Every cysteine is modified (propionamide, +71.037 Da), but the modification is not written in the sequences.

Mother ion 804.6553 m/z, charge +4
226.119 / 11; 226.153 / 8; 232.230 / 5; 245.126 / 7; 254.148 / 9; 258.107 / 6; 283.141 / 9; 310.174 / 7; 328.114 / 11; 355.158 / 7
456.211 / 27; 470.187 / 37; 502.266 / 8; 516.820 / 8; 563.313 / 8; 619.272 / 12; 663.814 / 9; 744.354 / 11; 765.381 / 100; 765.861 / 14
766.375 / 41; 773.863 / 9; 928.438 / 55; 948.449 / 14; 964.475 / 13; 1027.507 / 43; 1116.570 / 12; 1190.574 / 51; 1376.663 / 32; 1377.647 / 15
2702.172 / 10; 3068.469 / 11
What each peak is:
m/z 226.119: PQ internal
m/z 254.148: GPV internal
m/z 258.107: QE internal
m/z 310.174: y2
m/z 328.114: PDD internal
m/z 355.158: PQE internal
m/z 456.211: y7-NH3++
m/z 470.187: b4
m/z 619.272: PDDKY internal
m/z 663.814: b11++
m/z 744.354: PIM[+15.9949]KEE internal
m/z 765.381: y6
m/z 765.861: b13++
m/z 928.438: y7
m/z 1027.507: y8
m/z 1190.574: y9
m/z 1376.663: y11
Best candidate: DPQEPIM[+15.9949]KEEIFGPVLSVYVYPDDKYK - good, 90%
Modifications: oxidation on M7 | Molecular formula: C149H223N31O46S | Calculated mass: 3214.5784 Da | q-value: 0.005 | Neutral mass: 3214.592 Da | Order not shown by the fragments: D1-E4, P5-I11, F12-G13, P14-L16, S17-V18, P22-K25, Y26-K27

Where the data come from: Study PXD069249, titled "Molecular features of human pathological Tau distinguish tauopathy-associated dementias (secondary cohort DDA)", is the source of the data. The sample is from Homo sapiens. Sample conditions: material: brain tissue, Brodmann area 39; extract: sarkosyl-insoluble fraction; clinical group: progressive supranuclear palsy. Proteins were proteolysed with trypsin. Mass spectrometer: Q Exactive HF. Fragmentation method: HCD.